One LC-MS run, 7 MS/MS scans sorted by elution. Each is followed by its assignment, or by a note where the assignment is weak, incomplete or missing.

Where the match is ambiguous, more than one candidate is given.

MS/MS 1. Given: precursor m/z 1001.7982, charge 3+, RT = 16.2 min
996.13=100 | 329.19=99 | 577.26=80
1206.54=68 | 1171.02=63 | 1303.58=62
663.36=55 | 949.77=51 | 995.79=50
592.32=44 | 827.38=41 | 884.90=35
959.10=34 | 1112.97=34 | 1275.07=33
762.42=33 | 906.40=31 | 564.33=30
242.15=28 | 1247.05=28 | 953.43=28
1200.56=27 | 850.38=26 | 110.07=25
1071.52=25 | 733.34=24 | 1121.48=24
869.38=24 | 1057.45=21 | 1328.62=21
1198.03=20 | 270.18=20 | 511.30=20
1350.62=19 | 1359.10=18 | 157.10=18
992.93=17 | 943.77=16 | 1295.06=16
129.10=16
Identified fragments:
y13-NH3: 1303.58
y6: 663.36
Imm-H: 110.07
b13^2: 733.34
b12: 1328.62
b23^2: 1198.03
Top candidate: HHEASSHADISRHSQAGQGQSEGSRTSR selected as M+3
Confidence in the match: uncertain

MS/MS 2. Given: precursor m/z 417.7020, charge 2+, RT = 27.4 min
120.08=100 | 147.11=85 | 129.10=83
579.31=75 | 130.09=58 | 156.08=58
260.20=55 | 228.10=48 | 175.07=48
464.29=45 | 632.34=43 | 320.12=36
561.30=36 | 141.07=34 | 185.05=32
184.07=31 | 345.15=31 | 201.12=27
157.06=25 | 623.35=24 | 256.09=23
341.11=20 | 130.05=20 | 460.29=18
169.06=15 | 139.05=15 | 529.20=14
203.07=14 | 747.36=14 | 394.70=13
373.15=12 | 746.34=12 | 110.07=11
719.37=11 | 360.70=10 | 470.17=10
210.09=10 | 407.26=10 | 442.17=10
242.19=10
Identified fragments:
Imm-F: 120.08
y1: 147.11
y1-H2O: 129.10
y1-NH3: 130.09
y2: 260.20
a2: 175.07
y4: 464.29
y6: 632.34
y5: 561.30
AD(-18.01)-CO internal: 141.07
b2-H2O: 185.05
b3-H2O: 256.09
AD(-18.01) internal: 169.06
b2: 203.07
AD(-18.01)GF internal: 373.15
y7: 719.37
y3: 407.26
y2-H2O: 242.19
Top candidate: DSAD(-18.01)GFLK
Confidence in the match: probable
Mods: dehydration on D4 | Order taken from the database: none

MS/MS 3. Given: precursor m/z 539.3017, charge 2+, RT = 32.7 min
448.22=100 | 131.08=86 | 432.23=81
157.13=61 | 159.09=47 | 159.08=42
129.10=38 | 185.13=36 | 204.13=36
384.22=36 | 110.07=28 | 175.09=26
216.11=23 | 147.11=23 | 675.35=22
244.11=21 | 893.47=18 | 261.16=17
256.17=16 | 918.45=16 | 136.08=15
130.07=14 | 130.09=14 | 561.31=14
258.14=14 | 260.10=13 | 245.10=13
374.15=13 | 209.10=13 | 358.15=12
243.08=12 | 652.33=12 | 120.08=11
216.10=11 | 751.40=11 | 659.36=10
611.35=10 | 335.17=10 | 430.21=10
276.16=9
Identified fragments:
a2: 157.13
y1-H2O: 129.10
b2: 185.13
y1: 147.11
y8: 893.47
y2: 261.16
b3: 256.17
Imm-Y: 136.08
y1-NH3: 130.09
y5: 652.33
y6: 751.40
Top candidate: ALAAVDYINK
Confidence in the match: secure
Mods: none | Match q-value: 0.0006 | Order taken from the database: A1-L2, D6-I8

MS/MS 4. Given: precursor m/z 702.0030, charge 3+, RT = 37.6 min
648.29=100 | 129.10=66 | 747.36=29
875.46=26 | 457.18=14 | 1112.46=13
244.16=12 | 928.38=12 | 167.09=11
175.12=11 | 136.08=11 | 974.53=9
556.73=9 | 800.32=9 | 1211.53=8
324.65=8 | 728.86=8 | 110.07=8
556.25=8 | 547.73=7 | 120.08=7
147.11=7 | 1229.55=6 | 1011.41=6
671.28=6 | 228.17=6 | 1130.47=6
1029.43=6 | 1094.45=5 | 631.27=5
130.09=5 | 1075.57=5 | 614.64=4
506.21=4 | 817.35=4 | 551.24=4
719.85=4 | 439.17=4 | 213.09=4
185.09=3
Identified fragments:
y5: 648.29
y6: 747.36
y7: 875.46
b3: 457.18
b9-H2O: 1112.46
b7: 928.38
y1: 175.12
y8: 974.53
b9-H2O^2: 556.73
b6: 800.32
b10-H2O: 1211.53
y5^2: 324.65
b12^2: 728.86
Imm-H: 110.07
b4: 556.25
Imm-F: 120.08
b10: 1229.55
b8-H2O: 1011.41
b5: 671.28
VK internal: 228.17
b9: 1130.47
b8: 1029.43
y5-NH3: 631.27
y9: 1075.57
y15^3: 614.64
b8-H2O^2: 506.21
y4: 551.24
b12-H2O^2: 719.85
b3-H2O: 439.17
Top candidate: DFH(+57.02)VDEQTTVKVPMMNR
Confidence in the match: uncertain
Alternative assignments: D(+57.02)FHVDEQTTVKVPMMNR, outside chance; (+57.02)-DFHVDEQTTVKVPMMNR, outside chance
The doubt is over which residue is modified.

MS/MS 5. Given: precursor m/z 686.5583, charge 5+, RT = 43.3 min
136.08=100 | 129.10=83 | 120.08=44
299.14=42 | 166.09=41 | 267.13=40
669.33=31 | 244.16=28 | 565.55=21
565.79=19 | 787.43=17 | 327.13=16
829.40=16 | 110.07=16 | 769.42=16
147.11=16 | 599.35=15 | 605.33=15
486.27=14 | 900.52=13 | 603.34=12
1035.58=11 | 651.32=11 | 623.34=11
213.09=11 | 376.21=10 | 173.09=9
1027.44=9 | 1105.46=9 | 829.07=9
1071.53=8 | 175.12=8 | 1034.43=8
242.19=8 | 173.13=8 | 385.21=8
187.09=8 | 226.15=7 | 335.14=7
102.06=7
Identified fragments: none
Top candidate: no peptide assigned

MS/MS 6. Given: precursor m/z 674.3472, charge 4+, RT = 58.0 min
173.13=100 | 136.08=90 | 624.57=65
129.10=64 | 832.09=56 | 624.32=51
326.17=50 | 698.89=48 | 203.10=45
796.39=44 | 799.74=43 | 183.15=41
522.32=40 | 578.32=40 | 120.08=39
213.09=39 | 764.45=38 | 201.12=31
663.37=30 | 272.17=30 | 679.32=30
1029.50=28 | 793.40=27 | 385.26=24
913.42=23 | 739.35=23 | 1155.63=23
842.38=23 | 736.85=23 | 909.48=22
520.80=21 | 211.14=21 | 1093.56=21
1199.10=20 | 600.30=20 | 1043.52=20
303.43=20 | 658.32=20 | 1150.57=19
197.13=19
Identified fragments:
a2: 173.13
Imm-Y: 136.08
y20^4+i: 624.57
y1-H2O: 129.10
y20^3: 832.09
y20^4: 624.32
y6: 796.39
y19^3: 799.74
Imm-F: 120.08
b2: 201.12
y7: 909.48
y19^2: 1199.10
y16^2: 1043.52
y18^2: 1150.57
Top candidate: SLPPDVEFNRPFLC(+57.02)ILYDRNTK
Confidence in the match: probable
Mods: carbamidomethylation on C14 | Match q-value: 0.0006 | Order taken from the database: S1-L2, D5-V6, E7-I15, Y17-K22

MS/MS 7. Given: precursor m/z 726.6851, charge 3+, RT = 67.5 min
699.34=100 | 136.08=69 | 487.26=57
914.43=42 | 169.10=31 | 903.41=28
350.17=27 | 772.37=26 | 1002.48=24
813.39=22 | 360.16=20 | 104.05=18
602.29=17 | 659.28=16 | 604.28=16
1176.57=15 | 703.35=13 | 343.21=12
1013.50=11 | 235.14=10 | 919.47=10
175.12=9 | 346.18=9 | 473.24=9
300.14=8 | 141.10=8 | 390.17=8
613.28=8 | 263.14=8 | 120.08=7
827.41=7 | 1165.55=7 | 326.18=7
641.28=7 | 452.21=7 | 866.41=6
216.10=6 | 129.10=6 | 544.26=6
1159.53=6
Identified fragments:
y7: 699.34
Imm-Y: 136.08
y5: 487.26
y9: 914.43
b2: 169.10
b8: 903.41
y7^2: 350.17
b7: 772.37
b9: 1002.48
y8: 813.39
PFD internal: 360.16
Imm-M: 104.05
y6: 602.29
b6: 659.28
PFDLM internal: 604.28
y11: 1176.57
PFDLMV internal: 703.35
y3: 343.21
y10: 1013.50
VY-CO internal: 235.14
y1: 175.12
PFDL internal: 473.24
b3: 300.14
a2: 141.10
VY internal: 263.14
Imm-F: 120.08
b10: 1165.55
y3-NH3: 326.18
b6-H2O: 641.28
TN internal: 216.10
b5: 544.26
y11-NH3: 1159.53
Top candidate: PAMPFDLMVYVTNPDGSPAR
Confidence in the match: secure
Mods: none | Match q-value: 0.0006 | Order taken from the database: P1-A2, P4-F5, G16-S17, P18-A19

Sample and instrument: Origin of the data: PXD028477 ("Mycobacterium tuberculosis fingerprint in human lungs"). The study's record names Homo sapiens and Mycobacterium tuberculosis H37Rv. Sample details: material: exhaled breath condensate; extract: total protein, trypsin digest. Cleavage enzyme: trypsin. Spectra were acquired on Q Exactive HF-X.